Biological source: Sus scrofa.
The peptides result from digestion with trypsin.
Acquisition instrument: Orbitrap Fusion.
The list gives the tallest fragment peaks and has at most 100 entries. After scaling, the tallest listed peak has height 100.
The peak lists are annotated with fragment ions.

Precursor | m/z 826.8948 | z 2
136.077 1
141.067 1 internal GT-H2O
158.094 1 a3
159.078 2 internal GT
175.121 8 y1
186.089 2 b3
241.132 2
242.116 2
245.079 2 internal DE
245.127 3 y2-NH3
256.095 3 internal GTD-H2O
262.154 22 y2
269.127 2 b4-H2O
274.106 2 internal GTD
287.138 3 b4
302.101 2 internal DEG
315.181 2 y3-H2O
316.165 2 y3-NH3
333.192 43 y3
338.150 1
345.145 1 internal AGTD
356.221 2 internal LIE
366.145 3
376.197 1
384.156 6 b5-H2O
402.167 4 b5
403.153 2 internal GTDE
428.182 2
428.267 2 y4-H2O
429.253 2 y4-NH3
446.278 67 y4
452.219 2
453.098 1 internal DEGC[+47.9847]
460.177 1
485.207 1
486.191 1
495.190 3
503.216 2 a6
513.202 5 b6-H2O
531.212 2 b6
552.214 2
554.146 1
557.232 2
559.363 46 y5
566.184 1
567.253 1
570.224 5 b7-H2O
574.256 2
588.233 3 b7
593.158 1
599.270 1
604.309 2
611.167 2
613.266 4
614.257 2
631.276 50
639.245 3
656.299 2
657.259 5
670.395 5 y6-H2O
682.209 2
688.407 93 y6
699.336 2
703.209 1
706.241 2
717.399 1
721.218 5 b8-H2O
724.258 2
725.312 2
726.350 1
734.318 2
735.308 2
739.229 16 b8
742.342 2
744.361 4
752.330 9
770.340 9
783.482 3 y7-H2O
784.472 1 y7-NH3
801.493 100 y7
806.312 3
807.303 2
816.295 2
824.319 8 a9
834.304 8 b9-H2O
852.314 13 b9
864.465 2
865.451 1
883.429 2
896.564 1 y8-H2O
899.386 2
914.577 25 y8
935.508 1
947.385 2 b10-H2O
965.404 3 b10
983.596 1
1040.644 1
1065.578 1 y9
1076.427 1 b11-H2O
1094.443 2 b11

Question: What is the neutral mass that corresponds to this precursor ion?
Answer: 1651.775 Da, obtained as 2 × (m/z − 1.00728).

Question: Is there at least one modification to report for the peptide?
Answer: Yep: trioxidation on C8.

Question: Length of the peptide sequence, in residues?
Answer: Length: 16 residues.

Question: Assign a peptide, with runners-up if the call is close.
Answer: GAGTDEGC[+47.9847]LIEILASR
Confidence: very likely

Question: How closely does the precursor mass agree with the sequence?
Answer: Taking 826.8934 as the calculated m/z, the error equals +1.7 ppm.